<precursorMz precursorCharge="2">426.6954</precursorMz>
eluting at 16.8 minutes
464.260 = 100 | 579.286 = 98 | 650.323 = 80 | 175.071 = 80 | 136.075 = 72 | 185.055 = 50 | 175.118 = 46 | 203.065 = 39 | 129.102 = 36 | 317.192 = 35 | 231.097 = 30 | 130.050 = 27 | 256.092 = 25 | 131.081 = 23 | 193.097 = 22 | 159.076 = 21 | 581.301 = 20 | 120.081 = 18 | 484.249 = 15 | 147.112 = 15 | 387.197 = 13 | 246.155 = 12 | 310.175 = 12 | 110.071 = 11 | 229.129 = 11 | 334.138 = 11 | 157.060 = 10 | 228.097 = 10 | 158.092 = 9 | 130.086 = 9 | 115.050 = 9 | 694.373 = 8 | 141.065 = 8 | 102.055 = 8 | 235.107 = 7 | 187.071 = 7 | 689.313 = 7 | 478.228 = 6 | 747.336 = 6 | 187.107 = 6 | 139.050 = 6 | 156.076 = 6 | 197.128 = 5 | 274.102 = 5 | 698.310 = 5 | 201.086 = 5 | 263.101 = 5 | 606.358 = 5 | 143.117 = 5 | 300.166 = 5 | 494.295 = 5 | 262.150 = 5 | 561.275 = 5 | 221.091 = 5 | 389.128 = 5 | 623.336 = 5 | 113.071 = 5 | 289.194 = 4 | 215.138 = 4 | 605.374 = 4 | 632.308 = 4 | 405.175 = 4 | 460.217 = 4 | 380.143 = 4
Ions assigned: y1 +R = 175.118; y2 +A = 246.155; y3 +A = 317.192; y4 +F = 464.260; y5 +D = 579.286; y6 +A = 650.323; b2 +DS = 203.065; b3 +A = 274.102; b4 +D = 389.128; y1-NH3 = 158.092; y2-NH3 = 229.129; y3-NH3 = 300.166; y5-H2O = 561.275; y6-H2O = 632.308; b2-H2O = 185.055; b3-H2O = 256.092; a2 = 175.071; int(SA-CO) = 131.081; int(SA-H2O) = 141.065; int(SA) = 159.076; int(AD) = 187.071; int(DF-CO) = 235.107; int(DF) = 263.101; int(ADF) = 334.138; int(ADFA) = 405.175; Imm-F = 120.081
Proposed peptide: DSADFAAR
Assignment confidence: 99%
Not ruled out: none found
Mods: none | Molecular formula: C35H53N11O14 | Monoisotopic mass: 851.3773 Da | Mass error: -1.3 ppm | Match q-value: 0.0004 | Order taken from the database: D1-S2

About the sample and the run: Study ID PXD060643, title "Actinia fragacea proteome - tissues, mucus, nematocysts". The sample was taken from Actinia fragacea. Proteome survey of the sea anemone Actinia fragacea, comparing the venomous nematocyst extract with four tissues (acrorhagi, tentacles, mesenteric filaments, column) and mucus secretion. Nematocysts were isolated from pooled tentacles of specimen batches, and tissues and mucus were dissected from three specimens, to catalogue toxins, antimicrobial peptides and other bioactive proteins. Experimental condition: extract: SDT buffer protein extract, trypsin digest. Digest: trypsin. Tandem mass spectra were obtained on Q Exactive HF by means of HCD fragmentation.